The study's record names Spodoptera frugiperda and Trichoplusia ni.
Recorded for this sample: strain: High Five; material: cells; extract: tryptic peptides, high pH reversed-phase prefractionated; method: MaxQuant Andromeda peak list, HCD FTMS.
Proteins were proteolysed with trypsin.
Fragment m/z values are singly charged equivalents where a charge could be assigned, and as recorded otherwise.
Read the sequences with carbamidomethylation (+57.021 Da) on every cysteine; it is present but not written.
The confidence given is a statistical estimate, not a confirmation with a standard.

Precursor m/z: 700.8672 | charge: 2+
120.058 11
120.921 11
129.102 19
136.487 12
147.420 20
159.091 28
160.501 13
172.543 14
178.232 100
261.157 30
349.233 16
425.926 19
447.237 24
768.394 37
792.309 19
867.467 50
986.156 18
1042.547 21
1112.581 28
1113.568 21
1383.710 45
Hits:
1) LATRNPDVSWNK: high, 90%
Chemical formula: C61H97N19O19
Theoretical neutral mass: 1399.7208 Da
Intensity explained: 34%
Bond coverage: 4 of 11
Measured neutral mass: 1399.720 Da
Order not shown by the fragments: L1-D7, N11-K12
Peak annotations:
ion	m/z
y2	261.157
y3	447.237
b7	768.394
b8	867.467
y1-18	129.102
immonium W	159.091